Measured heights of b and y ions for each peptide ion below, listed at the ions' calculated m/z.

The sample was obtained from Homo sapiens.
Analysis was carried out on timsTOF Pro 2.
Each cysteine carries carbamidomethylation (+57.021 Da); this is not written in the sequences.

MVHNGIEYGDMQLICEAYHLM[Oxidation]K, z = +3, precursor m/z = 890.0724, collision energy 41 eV
294.148 31 y2
368.175 100 b3
407.232 29 y3
454.221 7 y7++
482.218 25 b4
534.236 50 y8++
539.240 26 b5
544.291 28 y4
558.743 17 b10++
590.778 44 y9++
624.263 18 b11++
652.324 43 b6
688.292 53 b12++
707.354 10 y5
744.834 30 b13++
778.392 24 y6
781.366 45 b7
862.894 15 y14++
907.434 44 y7
944.426 7 y15++
944.429 29 b8
1067.465 44 y8
1116.478 9 b10
1180.549 43 y9
1188.035 88 b20++
1219.551 14 y20++
1247.518 65 b11
1261.552 32 b21++
1293.633 7 y10
1375.577 20 b12
1488.661 38 b13
1601.745 25 b14

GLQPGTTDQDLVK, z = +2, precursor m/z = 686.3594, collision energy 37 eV
171.113 29 b2
246.181 16 y2
299.171 16 b3
359.265 32 y3
474.292 46 y4
602.351 46 y5
717.378 14 y6
818.425 15 y7
919.473 15 y8
976.495 20 y9
1073.547 100 y10

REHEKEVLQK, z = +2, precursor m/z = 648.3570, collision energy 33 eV
388.255 70 y3
552.253 97 b4
616.366 77 y5
680.347 40 b5
744.461 100 y6
908.458 37 b7
1021.543 38 b8
1149.601 17 b9

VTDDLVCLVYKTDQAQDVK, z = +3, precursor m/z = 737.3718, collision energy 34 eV
246.181 57 y2
431.177 28 b4
544.261 52 b5
598.301 58 y10++
647.836 68 y11++
688.362 9 y6
704.378 25 y12++
784.393 100 y13++
803.389 53 y7
890.469 26 y15++
904.437 10 y8
916.444 39 b8
947.983 58 y16++
1005.496 47 y17++
1032.532 37 y9
1056.020 19 y18++
1195.595 10 y10
1294.664 20 y11

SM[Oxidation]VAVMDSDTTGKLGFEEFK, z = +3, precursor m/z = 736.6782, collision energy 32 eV
235.075 60 b2
294.181 24 y2
334.143 57 b3
405.180 78 b4
423.224 16 y3
504.249 50 b5
552.266 18 y4
578.306 30 y10++
628.830 28 y11++
635.289 24 b6
686.343 14 y12++
699.335 6 y5
726.839 25 b14++
729.859 33 y13++
756.356 36 y6
787.373 27 y14++
852.893 39 y15++
869.440 28 y7
902.427 17 y16++
937.946 53 y17++
952.375 23 b9
957.927 26 b18++
987.480 100 y18++
1054.557 50 y9
1155.604 14 y10
1256.652 27 y11
1452.671 6 b14
1458.711 25 y13
1573.738 27 y14

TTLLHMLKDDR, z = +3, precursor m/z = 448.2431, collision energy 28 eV
290.146 29 y2
389.200 25 y6++
405.173 31 y3
457.729 100 y7++
514.271 18 y8++
527.292 13 b9++
533.268 58 y4
566.330 20 b5
570.813 43 y9++
621.337 5 y10++
646.352 62 y5
697.370 9 b6
777.392 79 y6
914.451 17 y7
1027.535 8 y8

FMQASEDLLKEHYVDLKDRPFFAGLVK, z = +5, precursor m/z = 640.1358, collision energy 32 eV
407.175 14 b3
416.287 49 y4
517.811 100 y9++
695.914 96 y12++
753.427 96 y13++
802.962 36 y14++
878.513 33 y8
884.493 40 y15++
953.023 30 y16++
1081.591 66 y18++
1149.641 40 y10

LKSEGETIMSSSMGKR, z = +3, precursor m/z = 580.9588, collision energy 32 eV
246.142 34 y4++
258.145 71 b5++
360.235 61 y3
442.210 18 y8++
491.276 39 y4
578.308 95 y5
644.325 16 b6
665.340 100 y6
745.373 64 b7
752.372 43 y7
814.393 77 y15++
858.457 18 b8
883.412 79 y8
996.497 36 y9
1097.544 54 y10
1283.608 18 y12
1499.683 43 y14

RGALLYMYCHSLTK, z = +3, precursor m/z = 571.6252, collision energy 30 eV
398.251 100 b4
448.277 32 y4
511.335 68 b5
564.770 43 b9++
585.336 67 y5
601.770 31 y9++
633.300 15 b10++
674.398 56 b6
745.366 51 y6
805.439 13 b7
908.429 48 y7
968.502 61 b8
1128.533 35 b9
1202.533 52 y9

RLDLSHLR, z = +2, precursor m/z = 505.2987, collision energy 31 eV
270.192 36 b2
288.203 10 y2
385.219 38 b3
425.262 36 y3
498.303 58 b4
512.294 32 y4
585.336 100 b5
625.378 67 y5
722.394 58 b6
740.405 47 y6
835.478 50 b7
853.489 49 y7

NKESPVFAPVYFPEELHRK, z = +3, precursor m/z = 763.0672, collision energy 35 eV
243.145 100 b2
372.188 43 b3
401.708 17 b7++
437.227 41 b8++
440.273 33 y3
454.751 96 y7++
459.220 17 b4
485.753 34 b9++
528.285 75 y8++
535.287 54 b10++
553.357 15 y4
556.273 9 b5
609.817 16 y9++
616.819 18 b11++
655.341 40 b6
682.399 15 y5
690.353 68 b12++
707.878 19 y11++
743.396 44 y12++
802.409 69 b7
803.401 38 b14++
816.930 37 y13++
866.464 30 y14++
873.446 48 b8
908.495 43 y7
914.991 55 y15++
958.507 37 y16++
970.499 75 b9
1023.028 19 y17++
1055.563 8 y8
1069.568 7 b10
1218.627 9 y9
1232.631 9 b11
1317.695 9 y10
1379.699 8 b12
1414.748 31 y11
1485.785 18 y12

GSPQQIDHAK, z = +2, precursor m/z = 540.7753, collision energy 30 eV
355.209 34 y3
470.236 71 y4
583.320 100 y5
711.378 76 y6
936.490 37 y8